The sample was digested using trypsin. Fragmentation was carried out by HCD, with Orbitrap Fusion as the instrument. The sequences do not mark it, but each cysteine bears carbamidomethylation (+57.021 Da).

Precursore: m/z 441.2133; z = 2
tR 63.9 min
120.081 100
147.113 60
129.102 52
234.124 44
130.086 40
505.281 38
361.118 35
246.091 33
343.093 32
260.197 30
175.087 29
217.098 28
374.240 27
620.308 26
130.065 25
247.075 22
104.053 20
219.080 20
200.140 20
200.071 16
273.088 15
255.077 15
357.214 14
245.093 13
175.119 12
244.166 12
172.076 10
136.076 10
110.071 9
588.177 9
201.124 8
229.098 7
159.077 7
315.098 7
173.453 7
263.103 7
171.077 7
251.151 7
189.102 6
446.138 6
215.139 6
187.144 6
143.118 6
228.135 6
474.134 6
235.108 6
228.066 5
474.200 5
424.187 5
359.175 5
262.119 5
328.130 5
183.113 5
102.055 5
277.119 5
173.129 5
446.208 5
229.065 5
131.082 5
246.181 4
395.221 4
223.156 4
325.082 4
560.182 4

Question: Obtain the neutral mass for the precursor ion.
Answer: 880.412 Da, found by subtracting 1.00728 from the m/z and multiplying the difference by 2.

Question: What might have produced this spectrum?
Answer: NFDMNIK
Assignment confidence: 99%

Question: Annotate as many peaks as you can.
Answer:
104.053 → imm M
120.081 → imm F
129.102 → y1-H2O
130.086 → y1-NH3
147.113 → y1
200.140 → int. NI-CO
219.080 → int. DM-CO
228.135 → int. NI
234.124 → a2
235.108 → int. FD-CO
245.093 → b2-NH3
246.091 → int. MN
247.075 → int. DM
260.197 → y2
262.119 → b2
263.103 → int. FD
357.214 → y3-NH3
359.175 → int. MNI
361.118 → int. DMN
374.240 → y3
474.200 → int. DMNI
505.281 → y4
620.308 → y5

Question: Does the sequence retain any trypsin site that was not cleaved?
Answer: No missed sites.

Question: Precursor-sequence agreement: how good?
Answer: The error is +0.9 ppm relative to the theoretical m/z of 441.2129.

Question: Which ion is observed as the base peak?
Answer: The peak at m/z 120.081 is the ion imm F, which here means the immonium ion of phenylalanine.